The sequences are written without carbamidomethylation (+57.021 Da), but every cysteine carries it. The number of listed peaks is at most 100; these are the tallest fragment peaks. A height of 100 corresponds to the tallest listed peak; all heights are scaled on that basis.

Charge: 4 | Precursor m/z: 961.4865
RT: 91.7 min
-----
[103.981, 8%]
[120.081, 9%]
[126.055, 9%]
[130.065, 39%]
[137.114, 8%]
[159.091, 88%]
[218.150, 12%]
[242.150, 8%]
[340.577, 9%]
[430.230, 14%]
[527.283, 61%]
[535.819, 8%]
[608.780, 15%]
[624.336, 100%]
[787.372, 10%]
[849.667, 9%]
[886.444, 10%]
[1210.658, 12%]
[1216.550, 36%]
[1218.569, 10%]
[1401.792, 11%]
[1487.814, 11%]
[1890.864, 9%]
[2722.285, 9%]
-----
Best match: LQGTHYSVQSDIWSMGLSLVEMAVGRYPIPPPDAK
Probability: 90%
Other candidates: n/a
Formula: C173H268N44O51S2
Precursor error: -0.1 ppm
Intensity explained: 71%
Bond coverage: 9 of 34
Protein: Dual specificity mitogen-activated protein kinase kinase 1 (Map2k1, P31938)
Position in protein: 235-269
Species: Mus musculus
Observed mass: 3841.917 Da
Order taken from the database: L1-Q2, G3-S7, Q9-D11, I12-V24, G25-I29, P32-D33, A34-K35
Fragment assignments: 159.091 imm W, 218.150 y_2, 242.150 b_2, 430.230 y_4, 527.283 y_5, 608.780 b_11²⁺, 624.336 y_6, 787.372 b_7, 886.444 b_8, 1210.658 y_11, 1216.550 b_11

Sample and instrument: The material is from Mus musculus. Sample details: strain: C57BL/6J; material: hippocampus; time: 7 days after status epilepticus induction. The enzyme used for digestion was trypsin. The instrument used was Q Exactive.